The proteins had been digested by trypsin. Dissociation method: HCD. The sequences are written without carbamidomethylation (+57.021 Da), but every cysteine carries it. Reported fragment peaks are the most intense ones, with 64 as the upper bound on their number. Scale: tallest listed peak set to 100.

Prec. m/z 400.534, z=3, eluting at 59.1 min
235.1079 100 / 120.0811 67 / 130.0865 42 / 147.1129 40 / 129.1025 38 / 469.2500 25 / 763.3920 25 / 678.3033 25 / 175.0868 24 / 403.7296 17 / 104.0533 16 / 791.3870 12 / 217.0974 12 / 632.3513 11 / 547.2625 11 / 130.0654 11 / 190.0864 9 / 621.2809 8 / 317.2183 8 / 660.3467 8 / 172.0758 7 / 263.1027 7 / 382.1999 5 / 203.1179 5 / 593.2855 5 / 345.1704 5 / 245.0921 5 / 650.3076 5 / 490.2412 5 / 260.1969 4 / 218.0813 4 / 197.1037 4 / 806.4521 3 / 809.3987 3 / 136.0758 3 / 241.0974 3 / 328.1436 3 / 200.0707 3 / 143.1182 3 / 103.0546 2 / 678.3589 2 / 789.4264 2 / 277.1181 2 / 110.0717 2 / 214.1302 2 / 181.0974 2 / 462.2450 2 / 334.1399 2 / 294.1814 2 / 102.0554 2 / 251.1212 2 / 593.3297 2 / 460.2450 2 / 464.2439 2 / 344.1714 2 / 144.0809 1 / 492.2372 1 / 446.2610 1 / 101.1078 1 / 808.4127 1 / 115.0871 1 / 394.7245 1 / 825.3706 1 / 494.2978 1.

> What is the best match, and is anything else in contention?
DFMGRFEGLK
Chance of being right: 99%
Other contenders: none found

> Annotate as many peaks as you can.
147.1129 [y1]; 260.1969 [y2]; 317.2183 [y3]; 446.2610 [y4]; 593.3297 [y5]; 806.4521 [y7]; 403.7296 [y7++]; 469.2500 [y8++]; 263.1027 [b2]; 129.1025 [y1-H2O]; 130.0865 [y1-NH3]; 789.4264 [y7-NH3]; 394.7245 [y7-H2O++]; 460.2450 [y8-H2O++]; 245.0921 [b2-H2O]; 235.1079 [a2]; 214.1302 [internal GR]; 277.1181 [internal FE]; 334.1399 [internal FEG]; 345.1704 [internal MGR]; 490.2412 [internal GRFE]; 492.2372 [internal FMGR]; 101.1078 [imm(K)]; 102.0554 [imm(E)]; 104.0533 [imm(M)]; 120.0811 [imm(F)]

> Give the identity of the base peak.
The peak at m/z 235.1079 comes from a2, that is, the first 2 residues (DF), charge 1+, minus CO.

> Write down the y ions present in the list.
y1, y2, y3, y4, y5, y7 and y8.

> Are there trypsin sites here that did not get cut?
No cut occurred after R5, so the count is 1.